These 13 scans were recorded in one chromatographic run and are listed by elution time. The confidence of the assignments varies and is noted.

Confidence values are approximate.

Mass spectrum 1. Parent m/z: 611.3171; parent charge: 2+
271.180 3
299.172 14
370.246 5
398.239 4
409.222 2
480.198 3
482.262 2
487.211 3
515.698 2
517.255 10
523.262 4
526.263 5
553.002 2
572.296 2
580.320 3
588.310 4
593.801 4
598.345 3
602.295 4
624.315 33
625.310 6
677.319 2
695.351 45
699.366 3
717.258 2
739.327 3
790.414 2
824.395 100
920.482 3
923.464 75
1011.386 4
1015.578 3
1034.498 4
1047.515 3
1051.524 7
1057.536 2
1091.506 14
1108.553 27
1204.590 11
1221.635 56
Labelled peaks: {"824.395": "y(7)", "923.464": "y(8)", "1221.635": "p", "695.351": "y(6)", "624.315": "y(5)", "1108.553": "y(10)", "1091.506": "y(10)-NH3", "299.172": "b(3)", "517.255": "y(9)-H2O++", "1051.524": "y(9)", "526.263": "y(9)++", "370.246": "a(4)", "523.262": "y(4)", "398.239": "b(4)", "1034.498": "y(9)-NH3", "1047.515": "b(10)", "580.320": "b(6)-H2O", "271.180": "a(3)", "699.366": "b(7)", "409.222": "y(3)"}
Assignment: LGQVEATNYAR, 0.99
Mass error: +3.8 ppm | Explained intensity: 86% | Taxon: Phytophthora nicotianae | Order not fixed by the main ion series: Y9-A10

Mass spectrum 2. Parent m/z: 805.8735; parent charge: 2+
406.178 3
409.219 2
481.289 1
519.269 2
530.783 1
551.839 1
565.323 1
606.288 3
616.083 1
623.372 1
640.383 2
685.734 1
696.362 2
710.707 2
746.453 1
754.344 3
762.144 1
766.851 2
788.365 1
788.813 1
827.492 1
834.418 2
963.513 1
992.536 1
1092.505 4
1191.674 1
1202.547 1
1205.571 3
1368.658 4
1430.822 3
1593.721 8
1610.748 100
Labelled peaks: {"1092.505": "y(10)", "1368.658": "y(12)", "1205.571": "y(11)", "406.178": "b(3)", "606.288": "b(5)", "519.269": "b(4)", "696.362": "y(6)", "409.219": "y(3)", "1202.547": "b(11)"}
Assignment: NQYLSDGHGMVFSR, 0.90
Mass error: +1.1 ppm | Explained intensity: 15% | Order not fixed by the main ion series: N1-Q2, D6-H8, G9-V11, F12-R14

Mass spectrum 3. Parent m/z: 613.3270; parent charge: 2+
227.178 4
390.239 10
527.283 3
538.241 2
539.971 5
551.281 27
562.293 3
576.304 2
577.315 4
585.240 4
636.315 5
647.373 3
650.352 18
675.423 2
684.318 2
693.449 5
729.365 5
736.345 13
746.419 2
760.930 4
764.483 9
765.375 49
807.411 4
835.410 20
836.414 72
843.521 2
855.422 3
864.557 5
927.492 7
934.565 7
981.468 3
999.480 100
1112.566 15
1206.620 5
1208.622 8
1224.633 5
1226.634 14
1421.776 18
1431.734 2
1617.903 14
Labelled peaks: {"999.480": "y(9)", "836.414": "y(8)", "765.375": "y(7)", "551.281": "y(5)", "650.352": "y(6)", "1112.566": "y(10)", "390.239": "b(3)", "227.178": "b(2)", "981.468": "y(9)-H2O", "576.304": "b(5)"}
Assignment: LLYADVSTSTR, 0.99
Mass error: +3.6 ppm | Explained intensity: 62% | Order not fixed by the main ion series: S7-R11

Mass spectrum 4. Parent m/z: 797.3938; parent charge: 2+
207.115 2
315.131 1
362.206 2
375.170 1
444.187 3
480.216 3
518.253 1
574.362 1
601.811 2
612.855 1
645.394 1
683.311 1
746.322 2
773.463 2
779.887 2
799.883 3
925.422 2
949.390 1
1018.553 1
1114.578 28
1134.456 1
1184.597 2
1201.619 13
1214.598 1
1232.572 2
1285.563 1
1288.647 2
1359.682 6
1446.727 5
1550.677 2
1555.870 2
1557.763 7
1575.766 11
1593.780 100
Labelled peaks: {"1593.780": "p", "1114.578": "y(11)", "1201.619": "y(12)", "1359.682": "y(14)", "1446.727": "y(15)", "480.216": "b(5)", "1232.572": "b(12)", "362.206": "y(4)", "1288.647": "y(13)", "773.463": "y(8)", "1184.597": "y(12)-NH3", "207.115": "a(2)", "1214.598": "b(12)-H2O", "375.170": "b(4)-H2O", "949.390": "b(9)", "574.362": "y(6)", "645.394": "y(7)"}
Assignment: FSASSPDEQALVSGAK, 0.99
Mass error: +3.0 ppm | Explained intensity: 80% | Order not fixed by the main ion series: P6-E8, L11-V12, S13-K16

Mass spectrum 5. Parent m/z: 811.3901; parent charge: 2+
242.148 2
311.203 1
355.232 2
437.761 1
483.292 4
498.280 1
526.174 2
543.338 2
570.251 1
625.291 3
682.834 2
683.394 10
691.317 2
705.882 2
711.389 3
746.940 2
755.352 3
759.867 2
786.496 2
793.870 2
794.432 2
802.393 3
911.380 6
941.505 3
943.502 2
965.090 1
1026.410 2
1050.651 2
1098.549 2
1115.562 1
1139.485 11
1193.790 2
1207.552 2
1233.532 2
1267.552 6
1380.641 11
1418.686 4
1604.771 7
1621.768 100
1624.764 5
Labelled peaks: {"1621.768": "p", "1139.485": "y(11)", "1380.641": "y(13)", "911.380": "y(9)", "1267.552": "y(12)", "483.292": "b(4)", "802.393": "p-H2O++", "355.232": "b(3)", "242.148": "b(2)", "1026.410": "y(10)", "794.432": "b(7)-H2O", "570.251": "y(11)++"}
Assignment: LQLQLDTM(+15.99)DGDAASK, 0.90
Mass error: -0.5 ppm | Explained intensity: 67% | Taxon: Phytophthora nicotianae | Order not fixed by the main ion series: L1-Q2, T7-K15

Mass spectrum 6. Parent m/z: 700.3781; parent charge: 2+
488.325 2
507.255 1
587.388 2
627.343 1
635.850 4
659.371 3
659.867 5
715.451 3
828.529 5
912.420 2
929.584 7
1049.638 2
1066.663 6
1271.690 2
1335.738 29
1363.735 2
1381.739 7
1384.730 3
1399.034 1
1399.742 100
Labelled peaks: {"1399.742": "p", "929.584": "y(8)", "828.529": "y(7)", "635.850": "y(11)++", "715.451": "y(6)", "488.325": "y(4)", "587.388": "y(5)", "912.420": "b(8)", "627.343": "y(11)-NH3++"}
Assignment: (+42.01)-SGM(+15.99)HTLQVTLVR, 0.90
Mass error: +9.1 ppm | Explained intensity: 68% | Taxon: Phytophthora nicotianae | Order not fixed by the main ion series: G2-H4, T9-R12

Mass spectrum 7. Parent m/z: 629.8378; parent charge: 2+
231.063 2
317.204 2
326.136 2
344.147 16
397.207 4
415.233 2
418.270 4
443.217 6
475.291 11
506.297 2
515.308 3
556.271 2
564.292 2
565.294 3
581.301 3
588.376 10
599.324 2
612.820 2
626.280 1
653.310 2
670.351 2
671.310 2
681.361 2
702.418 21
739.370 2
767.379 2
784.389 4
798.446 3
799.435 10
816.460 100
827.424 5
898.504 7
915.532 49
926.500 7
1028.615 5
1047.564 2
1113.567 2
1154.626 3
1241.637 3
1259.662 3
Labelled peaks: {"816.460": "y(8)", "915.532": "y(9)", "702.418": "y(7)", "344.147": "b(3)", "475.291": "y(5)", "799.435": "y(8)-NH3", "588.376": "y(6)", "898.504": "y(9)-NH3", "443.217": "b(4)", "1028.615": "y(10)", "784.389": "b(7)", "418.270": "y(4)", "798.446": "y(8)-H2O", "671.310": "b(6)", "506.297": "y(10)-NH3++", "231.063": "b(2)", "326.136": "b(3)-H2O"}
Assignment: DDLVNNLGTVAK, 0.99
Mass error: +3.6 ppm | Explained intensity: 81% | Order not fixed by the main ion series: T9-K12

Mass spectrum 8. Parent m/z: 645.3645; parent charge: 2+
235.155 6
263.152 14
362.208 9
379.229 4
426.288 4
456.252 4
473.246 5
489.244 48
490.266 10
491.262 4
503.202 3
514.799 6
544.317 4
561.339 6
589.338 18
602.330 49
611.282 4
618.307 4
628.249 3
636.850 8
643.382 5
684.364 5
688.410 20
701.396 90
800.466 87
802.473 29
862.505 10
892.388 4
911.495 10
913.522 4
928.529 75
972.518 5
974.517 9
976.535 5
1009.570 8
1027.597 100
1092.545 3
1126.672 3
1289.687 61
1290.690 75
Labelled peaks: {"1027.597": "y(9)", "701.396": "y(6)", "800.466": "y(7)", "928.529": "y(8)", "602.330": "y(5)", "489.244": "y(4)", "688.410": "b(6)", "589.338": "b(5)", "911.495": "y(8)-NH3", "490.266": "b(4)", "362.208": "b(3)", "636.850": "p-NH3++", "1009.570": "y(9)-H2O", "561.339": "a(5)", "684.364": "y(6)-NH3", "473.246": "b(4)-NH3", "456.252": "y(8)-NH3++", "1126.672": "y(10)"}
Assignment: YVVQVVIGEQR, 0.99
Mass error: +0.4 ppm | Explained intensity: 68% | Taxon: Phytophthora nicotianae | Order not fixed by the main ion series: G8-R11

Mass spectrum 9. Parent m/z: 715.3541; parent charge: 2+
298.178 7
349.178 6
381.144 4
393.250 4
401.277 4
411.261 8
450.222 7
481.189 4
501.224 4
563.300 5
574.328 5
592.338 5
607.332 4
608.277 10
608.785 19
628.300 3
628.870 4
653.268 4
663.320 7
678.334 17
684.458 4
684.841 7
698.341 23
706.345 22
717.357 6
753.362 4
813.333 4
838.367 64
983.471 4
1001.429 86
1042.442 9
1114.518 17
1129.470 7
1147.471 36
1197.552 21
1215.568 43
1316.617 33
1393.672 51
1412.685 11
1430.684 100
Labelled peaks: {"1001.429": "y(8)", "838.367": "y(7)", "1215.568": "y(10)", "1316.617": "y(11)", "706.345": "p-H2O++", "1197.552": "y(10)-H2O", "678.334": "y(6)", "1114.518": "y(9)", "608.277": "y(10)++", "411.261": "b(4)-H2O", "298.178": "b(3)-H2O", "450.222": "y(4)", "349.178": "y(3)", "592.338": "b(5)", "563.300": "y(5)", "574.328": "b(5)-H2O", "501.224": "y(8)++"}
Assignment: LTTLYC(+57.02)DLTSDK, 0.99
Mass error: +9.1 ppm | Explained intensity: 53% | Order not fixed by the main ion series: S10-K12

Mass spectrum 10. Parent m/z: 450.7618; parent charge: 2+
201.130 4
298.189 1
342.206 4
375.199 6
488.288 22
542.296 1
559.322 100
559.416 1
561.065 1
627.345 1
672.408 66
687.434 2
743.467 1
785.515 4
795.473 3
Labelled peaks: {"559.322": "y(5)", "672.408": "y(6)", "488.288": "y(4)", "375.199": "y(3)", "342.206": "b(3)", "542.296": "y(5)-NH3"}
Assignment: DLIALAER, 0.99
Mass error: +1.6 ppm | Explained intensity: 92% | Order not fixed by the main ion series: D1-L2, A6-R8

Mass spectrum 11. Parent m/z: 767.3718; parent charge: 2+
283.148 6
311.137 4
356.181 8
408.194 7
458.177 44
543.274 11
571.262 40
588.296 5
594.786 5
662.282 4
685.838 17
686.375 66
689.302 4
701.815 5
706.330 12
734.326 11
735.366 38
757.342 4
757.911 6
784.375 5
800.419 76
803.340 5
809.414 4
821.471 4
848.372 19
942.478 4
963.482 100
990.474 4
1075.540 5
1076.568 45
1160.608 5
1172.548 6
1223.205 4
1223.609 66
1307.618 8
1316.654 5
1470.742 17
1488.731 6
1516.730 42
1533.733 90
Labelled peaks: {"963.482": "y(8)", "1533.733": "p", "800.419": "y(7)", "686.375": "y(6)", "1223.609": "y(10)", "1076.568": "y(9)", "458.177": "b(3)", "571.262": "b(4)", "848.372": "b(6)", "685.838": "y(11)++", "706.330": "a(5)", "734.326": "b(5)", "408.194": "int FM(+15.99)L", "283.148": "a(2)", "784.375": "b(6)-CH4SO", "311.137": "b(2)"}
Assignment: YFM(+15.99)LYNPEELAK, 0.99
Mass error: +4.5 ppm | Explained intensity: 74% | Taxon: Phytophthora nicotianae | Order not fixed by the main ion series: P7-K12

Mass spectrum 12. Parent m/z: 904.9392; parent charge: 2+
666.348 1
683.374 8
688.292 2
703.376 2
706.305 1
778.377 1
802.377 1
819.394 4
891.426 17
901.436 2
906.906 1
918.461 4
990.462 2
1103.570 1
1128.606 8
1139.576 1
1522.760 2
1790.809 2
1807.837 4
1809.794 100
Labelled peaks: {"891.426": "y(8)", "918.461": "b(8)", "819.394": "b(7)", "901.436": "b(8)-NH3", "688.292": "b(6)-H2O", "1103.570": "y(10)", "706.305": "b(6)"}
Assignment: DLNESFLVPM(+15.99)NSDALK, 0.60

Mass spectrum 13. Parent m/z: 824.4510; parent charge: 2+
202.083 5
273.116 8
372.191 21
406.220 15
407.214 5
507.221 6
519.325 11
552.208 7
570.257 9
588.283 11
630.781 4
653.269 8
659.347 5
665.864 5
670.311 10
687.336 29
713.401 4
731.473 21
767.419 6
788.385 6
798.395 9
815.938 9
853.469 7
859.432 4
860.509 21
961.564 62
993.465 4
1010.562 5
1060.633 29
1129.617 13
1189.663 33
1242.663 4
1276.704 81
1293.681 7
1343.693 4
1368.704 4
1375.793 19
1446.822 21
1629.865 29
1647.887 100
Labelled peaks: {"1647.887": "p", "1276.704": "y(12)", "961.564": "y(9)", "1189.663": "y(11)", "687.336": "b(7)", "1060.633": "y(10)", "1446.822": "y(14)", "731.473": "y(7)", "372.191": "b(4)", "860.509": "y(8)", "1375.793": "y(13)", "519.325": "y(5)", "670.311": "b(7)-NH3", "570.257": "b(6)-H2O", "815.938": "p-NH3++", "273.116": "b(3)", "788.385": "b(8)", "767.419": "y(15)++", "202.083": "b(2)", "1343.693": "b(13)", "1242.663": "b(12)"}
Assignment: NSAVSEVTELVLTGTK, 0.99
Mass error: +9.0 ppm | Explained intensity: 77% | Order not fixed by the main ion series: L10-V11, G14-K16

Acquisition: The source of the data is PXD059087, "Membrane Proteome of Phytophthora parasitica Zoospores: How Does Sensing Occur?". Sample: Phytophthora nicotianae. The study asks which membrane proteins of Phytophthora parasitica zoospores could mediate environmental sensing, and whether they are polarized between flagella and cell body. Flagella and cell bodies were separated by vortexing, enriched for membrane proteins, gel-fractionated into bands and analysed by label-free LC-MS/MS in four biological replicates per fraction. Experimental condition: material: zoospore flagella membrane fraction; time: zoospore stage; medium: V8 liquid medium, then 2% water agar for 7 days, zoospores released in water; extract: membrane-enriched (Mem-PER), SDS-PAGE gel band in-gel tryptic digest. Cleaved with trypsin. MS instrument: timsTOF Pro.